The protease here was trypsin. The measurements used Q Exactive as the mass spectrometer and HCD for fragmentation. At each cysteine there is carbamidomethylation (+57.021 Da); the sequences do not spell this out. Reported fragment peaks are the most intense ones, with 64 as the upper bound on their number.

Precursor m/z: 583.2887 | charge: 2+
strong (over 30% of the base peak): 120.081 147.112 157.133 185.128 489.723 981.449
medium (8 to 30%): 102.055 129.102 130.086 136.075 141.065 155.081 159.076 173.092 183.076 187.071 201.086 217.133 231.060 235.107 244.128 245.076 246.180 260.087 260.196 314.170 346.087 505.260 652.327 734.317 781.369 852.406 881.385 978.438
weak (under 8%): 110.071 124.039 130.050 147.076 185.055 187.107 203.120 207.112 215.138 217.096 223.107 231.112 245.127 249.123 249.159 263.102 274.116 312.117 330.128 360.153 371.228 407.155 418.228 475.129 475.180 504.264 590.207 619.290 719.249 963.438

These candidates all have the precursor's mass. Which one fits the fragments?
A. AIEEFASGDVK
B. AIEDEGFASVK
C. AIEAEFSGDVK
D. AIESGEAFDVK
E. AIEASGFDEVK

Pick C, AIEAEFSGDVK.

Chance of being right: 0.99
Ions assigned: {"a2": 157.133, "imm. F": 120.081, "y1": 147.112, "y9": 981.449, "b2": 185.128, "y1-H2O": 129.102, "imm. E": 102.055, "y1-NH3": 130.086, "y5-H2O^2": 244.128, "y8": 852.406, "y2": 246.180, "y5": 505.260, "y6": 652.327, "SGD internal": 260.087, "EA internal": 201.086, "EA-CO internal": 173.092, "b3": 314.170, "y7": 781.369, "FS internal": 235.107, "EA-H2O internal": 183.076, "FSGD internal": 407.155, "y4": 418.228, "EAE-H2O internal": 312.117, "y9-H2O": 963.438, "FS-CO internal": 207.112, "FS-H2O internal": 217.096, "EAE internal": 330.128}